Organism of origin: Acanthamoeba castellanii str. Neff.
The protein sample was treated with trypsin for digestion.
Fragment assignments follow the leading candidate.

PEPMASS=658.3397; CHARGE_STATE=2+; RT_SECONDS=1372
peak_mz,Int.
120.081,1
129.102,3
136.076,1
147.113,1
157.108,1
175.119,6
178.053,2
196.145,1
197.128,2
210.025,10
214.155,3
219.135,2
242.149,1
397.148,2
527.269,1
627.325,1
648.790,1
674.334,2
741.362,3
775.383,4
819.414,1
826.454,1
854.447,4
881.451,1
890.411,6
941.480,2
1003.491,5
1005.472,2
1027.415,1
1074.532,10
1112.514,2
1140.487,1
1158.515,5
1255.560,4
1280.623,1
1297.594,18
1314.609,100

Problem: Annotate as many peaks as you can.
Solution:
175.119 → y1 +R
527.269 → y4 +SQH
674.334 → y5 +F
775.383 → y6 +T
890.411 → y7 +D
1003.491 → y8 +L
1074.532 → y9 +A
242.149 → b2 +QI
157.108 → y1-H2O
214.155 → a2
120.081 → immonium F

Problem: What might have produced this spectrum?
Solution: QIALDTFSQHR (prob. 0.99)

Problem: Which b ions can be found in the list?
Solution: b2.

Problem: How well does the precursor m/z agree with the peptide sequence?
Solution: The m/z calculates to 658.3413, so the error is -2.4 ppm.

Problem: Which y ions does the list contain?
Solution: y1, y4, y5, y6, y7, y8 and y9.

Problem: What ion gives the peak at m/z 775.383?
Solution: Identity of m/z 775.383: y6 - the last 6 residues (TFSQHR), charge 1+.